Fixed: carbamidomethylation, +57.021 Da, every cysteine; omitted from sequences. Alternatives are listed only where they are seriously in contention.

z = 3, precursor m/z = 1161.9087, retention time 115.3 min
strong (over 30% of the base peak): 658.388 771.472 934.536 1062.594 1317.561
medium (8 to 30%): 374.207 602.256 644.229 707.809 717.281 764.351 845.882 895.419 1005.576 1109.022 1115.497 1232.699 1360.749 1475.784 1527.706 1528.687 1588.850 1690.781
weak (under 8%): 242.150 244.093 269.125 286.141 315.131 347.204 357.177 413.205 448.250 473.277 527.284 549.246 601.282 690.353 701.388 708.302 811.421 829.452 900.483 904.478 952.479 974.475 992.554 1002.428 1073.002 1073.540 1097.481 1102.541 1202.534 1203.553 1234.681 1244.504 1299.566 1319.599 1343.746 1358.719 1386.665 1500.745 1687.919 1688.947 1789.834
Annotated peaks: y3 +TAR 347.204 | y4 +T 448.250 | y6 +PL 658.388 | y7 +L 771.472 | y8 +Y 934.536 | y9 +A 1005.576 | y10 +G 1062.594 | y12 +AV 1232.699 | y13 +Q 1360.749 | y14 +D 1475.784 | internal NE 244.093 | internal PST 286.141 | internal ANE 315.131 | internal LDQ 357.177 | internal PLY 374.207 | internal LSDP 413.205 | internal PLYV 473.277 | internal PSTLSD 601.282 | internal PLYVLD 701.388
ID: (ac)-M(ox)ANEGFDPSTLSDPLYVLDQAVGAYLPLTTAR (confidence 0.90)
Modifications: acetylation on the N-terminus and oxidation on M1 | Mass error: +3.6 ppm | Intensity explained: 50% | Order taken from the database: M1-L18, A21-V22, P27-L28, T30-R32

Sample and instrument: The sample originates from Homo sapiens. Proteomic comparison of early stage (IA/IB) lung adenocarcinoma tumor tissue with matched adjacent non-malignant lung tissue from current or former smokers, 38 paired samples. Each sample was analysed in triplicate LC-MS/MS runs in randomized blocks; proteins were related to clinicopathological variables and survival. The sample was digested using trypsin. Fragmentation was done with HCD.